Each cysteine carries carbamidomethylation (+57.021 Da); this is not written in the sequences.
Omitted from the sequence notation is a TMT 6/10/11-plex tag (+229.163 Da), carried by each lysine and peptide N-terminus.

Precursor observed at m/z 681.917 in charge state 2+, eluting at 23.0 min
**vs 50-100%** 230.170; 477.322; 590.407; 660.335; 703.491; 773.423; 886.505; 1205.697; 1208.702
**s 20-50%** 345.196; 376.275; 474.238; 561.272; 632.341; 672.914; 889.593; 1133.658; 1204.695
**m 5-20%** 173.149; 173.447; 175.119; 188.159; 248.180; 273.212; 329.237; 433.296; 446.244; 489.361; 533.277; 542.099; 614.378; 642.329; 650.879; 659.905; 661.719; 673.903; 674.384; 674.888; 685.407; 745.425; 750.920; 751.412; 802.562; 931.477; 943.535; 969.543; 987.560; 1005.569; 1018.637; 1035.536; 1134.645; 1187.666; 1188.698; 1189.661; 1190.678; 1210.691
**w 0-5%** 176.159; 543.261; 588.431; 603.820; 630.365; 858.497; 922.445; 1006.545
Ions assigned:
y_1: 376.275
y_2: 477.322
y_3: 590.407
y_4: 703.491
y_5: 802.562
y_6: 889.593
y_7: 1018.637
b_1: 345.196
b_2: 474.238
b_3: 561.272
b_4: 660.335
b_5: 773.423
b_6: 886.505
b_7: 987.560
b_3-H2O: 543.261
b_4-H2O: 642.329
b_7-H2O: 969.543
a_2: 446.244
a_3: 533.277
a_4: 632.341
a_5: 745.425
precursor-H2O++: 672.914
intact tag: 230.170
Candidate: DESVLITK
Certainty: 99%
Modified residues: only the fixed ones
Backbone bonds with an ion: 7 of 7
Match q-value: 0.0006

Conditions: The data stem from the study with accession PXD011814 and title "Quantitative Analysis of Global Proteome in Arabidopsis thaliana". The sample was taken from Arabidopsis thaliana. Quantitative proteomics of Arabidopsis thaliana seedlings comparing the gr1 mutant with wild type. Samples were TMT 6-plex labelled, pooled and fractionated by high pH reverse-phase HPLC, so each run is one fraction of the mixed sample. Digestion of the proteins employed trypsin. Instrument used: Q Exactive. Fragmentation used: HCD.